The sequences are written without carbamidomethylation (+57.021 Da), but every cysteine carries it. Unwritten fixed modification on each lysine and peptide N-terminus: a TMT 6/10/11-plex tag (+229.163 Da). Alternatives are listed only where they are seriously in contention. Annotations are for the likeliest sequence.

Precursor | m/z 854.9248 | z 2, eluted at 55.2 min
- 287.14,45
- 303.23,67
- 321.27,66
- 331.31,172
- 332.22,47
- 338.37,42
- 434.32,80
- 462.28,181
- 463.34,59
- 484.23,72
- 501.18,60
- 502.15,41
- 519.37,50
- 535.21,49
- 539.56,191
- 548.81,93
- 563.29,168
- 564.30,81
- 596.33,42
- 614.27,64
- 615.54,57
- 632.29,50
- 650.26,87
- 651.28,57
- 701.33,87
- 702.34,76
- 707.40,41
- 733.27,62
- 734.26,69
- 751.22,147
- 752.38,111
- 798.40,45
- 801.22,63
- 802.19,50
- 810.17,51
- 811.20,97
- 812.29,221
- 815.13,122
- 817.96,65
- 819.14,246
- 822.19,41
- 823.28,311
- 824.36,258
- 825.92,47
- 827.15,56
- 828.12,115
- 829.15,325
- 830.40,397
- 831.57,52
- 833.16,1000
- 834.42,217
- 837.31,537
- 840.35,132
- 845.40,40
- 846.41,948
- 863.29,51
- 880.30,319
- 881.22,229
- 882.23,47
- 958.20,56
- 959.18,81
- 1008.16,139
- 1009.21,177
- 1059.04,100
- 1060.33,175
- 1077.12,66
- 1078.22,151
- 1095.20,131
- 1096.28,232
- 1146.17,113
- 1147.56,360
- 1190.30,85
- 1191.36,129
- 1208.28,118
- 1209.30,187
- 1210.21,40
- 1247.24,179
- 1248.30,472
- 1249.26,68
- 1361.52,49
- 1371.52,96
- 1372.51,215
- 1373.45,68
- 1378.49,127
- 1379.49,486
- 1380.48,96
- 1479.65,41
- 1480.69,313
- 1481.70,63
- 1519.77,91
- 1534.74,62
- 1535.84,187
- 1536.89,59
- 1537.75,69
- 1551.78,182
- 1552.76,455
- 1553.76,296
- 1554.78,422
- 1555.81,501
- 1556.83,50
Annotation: 338.37 y2 +YR; 501.18 y3 +Y; 614.27 y4 +L; 701.33 y5 +S; 829.15 y6 +Q; 1378.49 y11; 331.31 b1 +T; 462.28 b2 +M; 563.29 b3 +T; 650.26 b4 +S; 751.22 b5 +T; 880.30 b6 +E; 1371.52 b10; 1534.74 b11 +Y; 321.27 y2-NH3; 484.23 y3-NH3; 596.33 y4-H2O; 1361.52 y11-NH3; 632.29 b4-H2O; 733.27 b5-H2O; 303.23 a1; 434.32 a2; 535.21 a3; 463.34 b2 iso1; 564.30 b3 iso1; 881.22 b6 iso1
Best match: TMTSTEQSLYYR
Probability: 99%
Modifications: only the fixed ones; Calculated monoisotopic mass: 1707.8341 Da; Precursor error: +0.6 ppm; Explained intensity: 18%; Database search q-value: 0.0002; Protein's organism: Homo sapiens; Order not shown by the fragments: none

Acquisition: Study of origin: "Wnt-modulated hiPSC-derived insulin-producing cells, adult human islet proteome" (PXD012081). Derived from Homo sapiens. Sample conditions: run type: fraction series; material: hiPSC-derived pancreatic endocrine cells and adult pancreatic islets (mixed in TMT pool); extract: basic pH reversed-phase peptide fraction. enzyme=trypsin. MS2 spectra: CID, acquired on Orbitrap Fusion. Expect fragment mass errors of up to 0.5 m/z.